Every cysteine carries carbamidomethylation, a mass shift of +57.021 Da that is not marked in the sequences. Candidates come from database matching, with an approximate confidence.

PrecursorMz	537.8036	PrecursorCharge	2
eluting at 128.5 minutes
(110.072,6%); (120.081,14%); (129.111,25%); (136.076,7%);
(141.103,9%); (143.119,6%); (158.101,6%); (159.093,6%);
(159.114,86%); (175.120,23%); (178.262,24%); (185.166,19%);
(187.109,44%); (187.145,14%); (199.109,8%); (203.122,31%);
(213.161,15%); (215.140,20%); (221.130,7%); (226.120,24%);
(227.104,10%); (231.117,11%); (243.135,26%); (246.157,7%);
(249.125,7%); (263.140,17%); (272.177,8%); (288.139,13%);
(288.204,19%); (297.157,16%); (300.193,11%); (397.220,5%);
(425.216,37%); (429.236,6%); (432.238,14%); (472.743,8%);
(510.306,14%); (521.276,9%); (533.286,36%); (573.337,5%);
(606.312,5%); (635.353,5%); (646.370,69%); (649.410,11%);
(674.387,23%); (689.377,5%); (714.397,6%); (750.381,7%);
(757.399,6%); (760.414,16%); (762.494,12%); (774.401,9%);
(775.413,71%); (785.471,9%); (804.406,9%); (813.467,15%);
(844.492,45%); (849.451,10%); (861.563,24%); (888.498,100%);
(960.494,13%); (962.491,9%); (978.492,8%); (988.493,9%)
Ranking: {"MVGITLGDLR": 0.90}
Formula: C46H83N13O14S
Matched intensity: 15%
Bonds covered: 6 of 9
Protein match: Transcriptional regulator protein, AsnC/GntR family (RHE_PA00021, Q2K2B1)
Species: Rhizobium etli
Observed mass: 1073.593 Da
Order not shown by the fragments: M1-V2, L6-D8
Fragment assignments: 175.120 (y_1), 203.122 (a_2), 231.117 (b_2), 288.139 (b_3), 288.204 (y_2), 573.337 (y_5), 674.387 (y_6), 844.492 (y_8)
Probable second peptide in the scan: SVLELTWAR, 2+, precursor 537.80. Ions: 187.109 (b_2), 246.157 (y_2), 300.193 (b_3), 429.236 (b_4), 432.238 (y_3), 533.286 (y_4), 646.370 (y_5), 775.413 (y_6), 888.498 (y_7)

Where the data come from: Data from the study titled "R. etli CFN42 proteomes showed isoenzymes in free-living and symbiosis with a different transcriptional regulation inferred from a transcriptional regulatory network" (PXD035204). The sample was obtained from Rhizobium etli CFN 42. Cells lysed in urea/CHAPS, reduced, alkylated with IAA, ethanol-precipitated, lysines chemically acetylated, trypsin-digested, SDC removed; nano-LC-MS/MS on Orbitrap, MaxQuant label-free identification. The sample: strain: CFN42; material: bacteroids from root nodules; setting: symbiosis with Phaseolus vulgaris; time: 18 days post-inoculation. The digesting enzyme was trypsin. Precursors were fragmented using HCD; instrument: LTQ.